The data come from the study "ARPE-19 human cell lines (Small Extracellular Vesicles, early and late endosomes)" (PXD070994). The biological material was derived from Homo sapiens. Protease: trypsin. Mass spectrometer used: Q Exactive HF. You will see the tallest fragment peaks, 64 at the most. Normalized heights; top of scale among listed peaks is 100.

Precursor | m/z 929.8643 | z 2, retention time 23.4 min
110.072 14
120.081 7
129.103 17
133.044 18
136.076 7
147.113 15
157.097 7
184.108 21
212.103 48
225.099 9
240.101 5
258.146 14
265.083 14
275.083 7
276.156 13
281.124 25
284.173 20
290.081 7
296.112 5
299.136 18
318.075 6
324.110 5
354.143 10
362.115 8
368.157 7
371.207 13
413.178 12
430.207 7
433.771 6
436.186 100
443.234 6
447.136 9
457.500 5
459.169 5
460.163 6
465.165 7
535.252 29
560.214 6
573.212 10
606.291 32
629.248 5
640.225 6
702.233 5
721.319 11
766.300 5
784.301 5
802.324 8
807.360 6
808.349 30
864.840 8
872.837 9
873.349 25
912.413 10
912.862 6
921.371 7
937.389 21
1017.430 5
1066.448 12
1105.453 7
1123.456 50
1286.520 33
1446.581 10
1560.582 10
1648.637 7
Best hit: NPSNC(+57.02)YGEESN(+0.98)AVC(+57.02)EK
Reliability: 0.99
PTMs: carbamidomethylation on C5, deamidation on N11 and carbamidomethylation on C14
Chemical formula: C73H111N21O32S2
Error: -0.3 ppm
Bond coverage: 15 of 15
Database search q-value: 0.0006
Protein's organism: Bos taurus
Order not shown by the fragments: none
Matched peaks:
129.103 → y1-H2O
133.044 → imm. C(cam)
136.076 → imm. Y
147.113 → y1
184.108 → a2
212.103 → b2
258.146 → y2-H2O
275.083 → int. NC(+57.02)
276.156 → y2
281.124 → b3-H2O
290.081 → int. C(+57.02)E
299.136 → b3
362.115 → int. SNC(+57.02)
413.178 → b4
436.186 → y3
459.169 → int. PSNC(+57.02)
535.252 → y4
573.212 → b5
606.291 → y5
721.319 → y6
808.349 → y7
872.837 → y15++
937.389 → y8
1066.448 → y9
1105.453 → y10-H2O
1123.456 → y10
1286.520 → y11
1560.582 → y13